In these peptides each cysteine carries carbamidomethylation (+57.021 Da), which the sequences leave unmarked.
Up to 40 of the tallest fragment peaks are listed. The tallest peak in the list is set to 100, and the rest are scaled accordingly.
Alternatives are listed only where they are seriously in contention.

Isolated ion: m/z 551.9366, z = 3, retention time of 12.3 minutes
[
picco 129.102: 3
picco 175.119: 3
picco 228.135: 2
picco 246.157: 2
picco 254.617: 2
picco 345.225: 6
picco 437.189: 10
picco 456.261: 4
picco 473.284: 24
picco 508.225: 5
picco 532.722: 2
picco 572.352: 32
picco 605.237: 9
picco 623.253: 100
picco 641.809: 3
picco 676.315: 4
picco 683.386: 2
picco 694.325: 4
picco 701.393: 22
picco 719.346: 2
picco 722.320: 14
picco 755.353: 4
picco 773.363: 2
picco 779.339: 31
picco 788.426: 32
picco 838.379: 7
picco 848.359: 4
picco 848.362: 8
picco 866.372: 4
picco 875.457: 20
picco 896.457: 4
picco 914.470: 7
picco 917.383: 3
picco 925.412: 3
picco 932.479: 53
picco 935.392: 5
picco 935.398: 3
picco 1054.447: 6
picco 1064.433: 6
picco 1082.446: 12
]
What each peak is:
m/z 175.119: y1+ +R
m/z 246.157: y2+ +A
m/z 345.225: y3+ +V
m/z 473.284: y4+ +Q
m/z 572.352: y5+ +V
m/z 701.393: y6+ +E
m/z 788.426: y7+ +S
m/z 875.457: y8+ +S
m/z 932.479: y9+ +G
m/z 437.189: b3+ +(+27.99)-RHD
m/z 508.225: b4+ +A
m/z 254.617: b4++
m/z 623.253: b5+ +D
m/z 722.320: b6+ +V
m/z 779.339: b7+ +G
m/z 866.372: b8+ +S
m/z 1082.446: b10+ +SE
m/z 456.261: y4-NH3+
m/z 683.386: y6-H2O+
m/z 914.470: y9-H2O+
m/z 605.237: b5-H2O+
m/z 848.362: b8-H2O+
m/z 935.398: b9-H2O+
m/z 1064.433: b10-H2O+
m/z 532.722: b10-H2O++
m/z 694.325: a6+
m/z 838.379: a8+
m/z 1054.447: a10+
m/z 228.135: internal VQ
Peptide: (+27.99)-RHDADVGSSEVQVAR (0.90)
Theoretical neutral mass: 1652.7867 Da; Error: +0.8 ppm; Explained intensity: 92%; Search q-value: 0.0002; Observed mass: 1652.788 Da

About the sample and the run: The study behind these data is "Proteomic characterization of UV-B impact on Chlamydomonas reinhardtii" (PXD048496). The analysed material came from Chlamydomonas reinhardtii. Sample conditions: material: cells, membrane-enriched pellet; treatment: UV-B; time: 16 h; medium: High Salt Medium. Protease used: trypsin. The spectra were recorded on Q Exactive HF.